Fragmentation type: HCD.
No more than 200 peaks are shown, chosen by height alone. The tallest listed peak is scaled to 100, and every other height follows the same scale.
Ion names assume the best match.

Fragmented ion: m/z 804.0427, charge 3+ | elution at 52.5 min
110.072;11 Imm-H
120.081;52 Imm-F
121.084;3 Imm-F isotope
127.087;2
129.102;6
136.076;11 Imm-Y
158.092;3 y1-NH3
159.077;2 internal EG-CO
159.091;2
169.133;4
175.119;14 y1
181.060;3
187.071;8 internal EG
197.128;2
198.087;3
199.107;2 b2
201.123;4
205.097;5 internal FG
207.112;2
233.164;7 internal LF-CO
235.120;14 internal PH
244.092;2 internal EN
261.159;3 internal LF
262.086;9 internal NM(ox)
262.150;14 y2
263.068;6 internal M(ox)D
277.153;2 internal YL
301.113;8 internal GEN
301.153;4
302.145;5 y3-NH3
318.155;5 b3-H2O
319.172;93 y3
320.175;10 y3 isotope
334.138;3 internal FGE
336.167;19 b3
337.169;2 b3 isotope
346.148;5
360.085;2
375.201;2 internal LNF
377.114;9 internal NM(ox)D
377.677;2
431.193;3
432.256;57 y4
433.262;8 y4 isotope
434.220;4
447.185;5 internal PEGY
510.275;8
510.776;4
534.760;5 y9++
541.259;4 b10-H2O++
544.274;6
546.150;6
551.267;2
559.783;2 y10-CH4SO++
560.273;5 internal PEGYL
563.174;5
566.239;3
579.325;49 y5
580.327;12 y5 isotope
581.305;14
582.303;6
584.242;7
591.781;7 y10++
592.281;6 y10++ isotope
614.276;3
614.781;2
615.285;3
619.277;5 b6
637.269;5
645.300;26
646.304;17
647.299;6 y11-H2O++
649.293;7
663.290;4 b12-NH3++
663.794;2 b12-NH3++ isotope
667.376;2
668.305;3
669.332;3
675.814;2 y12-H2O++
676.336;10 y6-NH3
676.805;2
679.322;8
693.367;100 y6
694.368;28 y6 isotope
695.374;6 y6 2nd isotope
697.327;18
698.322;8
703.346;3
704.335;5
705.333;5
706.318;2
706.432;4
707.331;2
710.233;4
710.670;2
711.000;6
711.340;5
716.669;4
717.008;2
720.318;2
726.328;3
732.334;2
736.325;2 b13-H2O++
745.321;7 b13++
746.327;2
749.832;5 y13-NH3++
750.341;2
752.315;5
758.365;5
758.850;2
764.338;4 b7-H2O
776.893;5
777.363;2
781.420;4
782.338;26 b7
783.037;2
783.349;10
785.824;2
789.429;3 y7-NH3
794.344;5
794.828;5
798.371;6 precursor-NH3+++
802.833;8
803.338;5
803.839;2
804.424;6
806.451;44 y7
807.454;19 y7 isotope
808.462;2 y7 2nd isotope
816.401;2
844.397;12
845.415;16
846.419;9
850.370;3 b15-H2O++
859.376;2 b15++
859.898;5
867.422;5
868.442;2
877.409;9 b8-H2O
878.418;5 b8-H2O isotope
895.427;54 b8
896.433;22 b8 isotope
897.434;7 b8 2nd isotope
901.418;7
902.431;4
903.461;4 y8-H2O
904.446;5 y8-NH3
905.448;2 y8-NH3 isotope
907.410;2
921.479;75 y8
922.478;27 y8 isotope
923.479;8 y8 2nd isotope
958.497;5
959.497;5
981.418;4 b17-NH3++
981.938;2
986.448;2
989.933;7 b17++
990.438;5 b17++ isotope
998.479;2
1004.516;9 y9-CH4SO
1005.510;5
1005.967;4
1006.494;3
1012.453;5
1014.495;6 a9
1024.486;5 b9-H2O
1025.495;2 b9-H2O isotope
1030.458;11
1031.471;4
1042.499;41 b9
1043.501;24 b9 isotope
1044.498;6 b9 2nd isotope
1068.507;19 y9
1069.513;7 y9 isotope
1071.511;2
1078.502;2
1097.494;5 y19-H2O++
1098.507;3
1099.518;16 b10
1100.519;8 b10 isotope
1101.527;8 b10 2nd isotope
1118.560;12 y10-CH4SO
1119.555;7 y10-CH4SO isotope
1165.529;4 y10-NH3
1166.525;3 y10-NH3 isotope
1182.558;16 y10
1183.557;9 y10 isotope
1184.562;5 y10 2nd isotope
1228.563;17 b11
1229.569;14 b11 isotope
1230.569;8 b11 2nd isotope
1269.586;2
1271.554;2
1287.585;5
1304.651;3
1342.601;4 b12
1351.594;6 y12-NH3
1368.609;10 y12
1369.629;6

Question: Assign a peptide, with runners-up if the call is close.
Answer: TPHPEGYLFGENM(ox)DLNFLGSR
ID confidence: very high
Other possibilities: none close

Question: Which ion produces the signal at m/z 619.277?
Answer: The peak at m/z 619.277 is b6: the first 6 residues (TPHPEG), charge 1+.